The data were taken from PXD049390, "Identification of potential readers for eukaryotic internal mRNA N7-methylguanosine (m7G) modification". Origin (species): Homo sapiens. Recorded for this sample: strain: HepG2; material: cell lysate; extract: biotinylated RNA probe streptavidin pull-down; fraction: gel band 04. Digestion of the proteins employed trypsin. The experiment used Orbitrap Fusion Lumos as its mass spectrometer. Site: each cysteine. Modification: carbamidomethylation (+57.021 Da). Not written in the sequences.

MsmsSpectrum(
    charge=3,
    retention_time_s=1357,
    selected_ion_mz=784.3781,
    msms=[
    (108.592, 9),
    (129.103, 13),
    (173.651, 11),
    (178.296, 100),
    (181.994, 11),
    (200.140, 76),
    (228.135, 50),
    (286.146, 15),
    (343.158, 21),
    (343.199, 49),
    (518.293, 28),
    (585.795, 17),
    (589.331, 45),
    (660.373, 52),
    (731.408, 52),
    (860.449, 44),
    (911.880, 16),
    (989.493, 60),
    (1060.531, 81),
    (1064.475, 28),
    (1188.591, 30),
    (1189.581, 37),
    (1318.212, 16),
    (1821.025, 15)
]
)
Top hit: NLDVM[Oxidation]KEAM[Oxidation]VQAEEAAAEITR (confidence 99%)
Formula: C96H163N27O37S2 | Monoisotopic mass: 2350.1145 Da | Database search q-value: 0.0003 | Species: Homo sapiens | Neutral mass: 2350.112 Da | Residues whose order the peaks leave open: N1-L2, V4-M9, E18-R21
Fragment matches: 518.293 y4; 589.331 y5; 660.373 y6; 731.408 y7; 860.449 y8; 989.493 y9; 1060.531 y10; 1188.591 y11; 228.135 b2; 343.158 b3; 1064.475 b9; 585.795 y11-H2O++; 200.140 a2